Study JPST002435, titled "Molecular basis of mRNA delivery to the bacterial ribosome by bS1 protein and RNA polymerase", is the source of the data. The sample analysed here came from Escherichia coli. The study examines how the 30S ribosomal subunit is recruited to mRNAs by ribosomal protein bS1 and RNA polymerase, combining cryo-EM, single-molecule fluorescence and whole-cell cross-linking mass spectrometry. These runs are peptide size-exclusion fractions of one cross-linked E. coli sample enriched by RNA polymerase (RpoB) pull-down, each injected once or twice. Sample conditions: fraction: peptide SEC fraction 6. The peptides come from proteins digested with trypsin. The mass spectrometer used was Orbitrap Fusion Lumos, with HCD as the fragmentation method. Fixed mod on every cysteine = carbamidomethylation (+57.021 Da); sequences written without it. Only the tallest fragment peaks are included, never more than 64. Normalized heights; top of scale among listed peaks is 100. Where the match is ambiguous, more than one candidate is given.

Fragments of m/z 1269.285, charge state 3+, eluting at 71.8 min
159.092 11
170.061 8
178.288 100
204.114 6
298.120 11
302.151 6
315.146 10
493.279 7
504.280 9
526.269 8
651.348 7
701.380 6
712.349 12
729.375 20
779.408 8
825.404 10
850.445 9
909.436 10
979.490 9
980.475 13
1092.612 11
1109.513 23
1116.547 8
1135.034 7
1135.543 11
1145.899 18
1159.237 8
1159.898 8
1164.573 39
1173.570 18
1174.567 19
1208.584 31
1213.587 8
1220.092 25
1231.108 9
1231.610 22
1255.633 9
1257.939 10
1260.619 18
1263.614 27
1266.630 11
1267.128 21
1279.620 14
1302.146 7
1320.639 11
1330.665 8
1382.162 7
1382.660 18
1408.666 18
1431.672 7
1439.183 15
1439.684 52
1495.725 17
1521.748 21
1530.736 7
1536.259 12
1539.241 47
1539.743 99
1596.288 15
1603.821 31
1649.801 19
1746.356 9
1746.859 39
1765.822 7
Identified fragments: 159.092 is imm(W), 298.120 is b2-NH3+, 302.151 is internal GPF, 315.146 is b2+, 504.280 is y5+, 651.348 is y6+, 701.380 is a6+, 712.349 is b6-NH3+, 729.375 is b6+, 779.408 is y8+, 825.404 is y16++, 850.445 is y9+, 979.490 is y10+, 1116.547 is y11+, 1164.573 is y33+++, 1173.570 is y12+, 1174.567 is y22++, 1231.108 is y23++, 1231.610 is y23++ 13C, 1263.614 is parent-NH3+++, 1266.630 is y24++, 1267.128 is y24++ 13C, 1302.146 is y25++, 1320.639 is y13+, 1382.162 is y26++, 1382.660 is y26++ 13C, 1439.183 is y27++, 1495.725 is y28++, 1530.736 is y29-NH3++, 1539.241 is y29++, 1539.743 is y29++ 13C, 1649.801 is y16+, 1746.356 is y33++
Proposed sequence: WQGPFISLNCAALNENLLDSELFGHEAGAFTGAQK
ID confidence: confident
Elemental formula: C170H253N45O53S | Cleavages seen: 18 of 34 | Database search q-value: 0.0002 | Source protein: Psp operon transcriptional activator (pspF, P37344) | Protein positions: 56-90